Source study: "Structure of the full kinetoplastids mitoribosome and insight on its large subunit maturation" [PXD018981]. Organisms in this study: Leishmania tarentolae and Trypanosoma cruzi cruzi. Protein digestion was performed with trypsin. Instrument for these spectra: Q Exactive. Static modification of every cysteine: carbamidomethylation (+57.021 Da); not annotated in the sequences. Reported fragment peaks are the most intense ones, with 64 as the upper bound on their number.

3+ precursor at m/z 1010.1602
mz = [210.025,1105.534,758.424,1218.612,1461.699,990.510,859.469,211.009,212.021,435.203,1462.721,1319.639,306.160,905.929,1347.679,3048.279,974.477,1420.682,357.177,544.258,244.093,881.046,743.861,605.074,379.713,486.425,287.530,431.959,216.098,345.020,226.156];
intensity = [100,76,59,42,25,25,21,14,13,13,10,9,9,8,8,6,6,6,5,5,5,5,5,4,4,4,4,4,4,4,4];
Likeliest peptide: LKASQNTCAMLTTFNEIDMTPLIEMR
Certainty: very high
Modifications: only the fixed ones | Formula: C128H214N34O42S4 | Monoisotopic mass: 3027.4538 Da | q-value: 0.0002 | Order not fixed by the main ion series: L1-A9, I17-D18, P21-I23, M25-R26
Peaks accounted for:
216.098,internal SQ
244.093,internal NE
306.160,y2+
357.177,internal NEI
379.713,y6++
435.203,y3+
544.258,b10-H2O++
758.424,y6+
859.469,y7+
905.929,b16++
974.477,b9+
990.510,y8+
1105.534,b10+
1218.612,b11+
1319.639,b12+
1347.679,y11+
1420.682,b13+
1461.699,y12+